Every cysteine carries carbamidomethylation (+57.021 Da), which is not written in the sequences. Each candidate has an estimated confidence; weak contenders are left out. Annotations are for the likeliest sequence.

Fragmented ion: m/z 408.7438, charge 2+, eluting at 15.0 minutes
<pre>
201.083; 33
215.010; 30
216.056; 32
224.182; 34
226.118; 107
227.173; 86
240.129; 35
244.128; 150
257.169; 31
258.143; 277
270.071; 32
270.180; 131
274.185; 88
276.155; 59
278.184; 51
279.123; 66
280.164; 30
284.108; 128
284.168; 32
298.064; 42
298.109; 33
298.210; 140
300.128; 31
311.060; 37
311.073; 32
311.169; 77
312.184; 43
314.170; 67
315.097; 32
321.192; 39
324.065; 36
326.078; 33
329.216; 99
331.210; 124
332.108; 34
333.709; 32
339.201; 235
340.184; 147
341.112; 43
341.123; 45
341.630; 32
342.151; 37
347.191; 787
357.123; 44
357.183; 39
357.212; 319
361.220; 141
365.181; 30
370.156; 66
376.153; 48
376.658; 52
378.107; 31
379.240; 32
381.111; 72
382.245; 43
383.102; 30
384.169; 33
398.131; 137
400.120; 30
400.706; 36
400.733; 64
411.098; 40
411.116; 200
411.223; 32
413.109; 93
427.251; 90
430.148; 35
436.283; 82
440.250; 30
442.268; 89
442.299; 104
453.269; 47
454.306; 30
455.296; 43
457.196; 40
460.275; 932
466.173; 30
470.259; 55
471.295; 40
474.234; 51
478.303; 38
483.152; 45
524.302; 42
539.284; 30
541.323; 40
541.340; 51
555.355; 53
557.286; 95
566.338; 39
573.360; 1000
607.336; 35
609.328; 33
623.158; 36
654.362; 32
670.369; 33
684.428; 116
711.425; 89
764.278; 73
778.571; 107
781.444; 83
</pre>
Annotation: 276.16 y2; 347.19 y3; 460.28 y4; 573.36 y5; 244.13 b2; 357.21 b3; 670.37 b6; 258.14 y2-H2O; 442.27 y4-H2O; 684.43 y6-NH3; 226.12 b2-H2O; 339.20 b3-H2O; 340.18 b3-NH3; 453.27 b4-NH3; 524.30 b5-NH3; 329.22 a3; 227.17 int LI; 298.21 int LIA; 314.17 int IAE; 427.25 int LIAE
Call: DKLIAEK
Est. probability: 99%
Formula: C36H65N9O12
Precursor mass error: -2.7 ppm
Intensity explained: 53%
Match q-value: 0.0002
Protein: Bifunctional protein PutA (putA, A0A0H3C5Q1)
Taxon: Caulobacter vibrioides
Precursor neutral mass: 815.473 Da
Stretches of unproven order: D1-K2

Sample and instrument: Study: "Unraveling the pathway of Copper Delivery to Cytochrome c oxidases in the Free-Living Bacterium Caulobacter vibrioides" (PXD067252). Source organism: Caulobacter vibrioides NA1000. Recorded for this sample: strain: NA1000; material: whole cells. The protease here was trypsin. Measured on timsTOF Pro.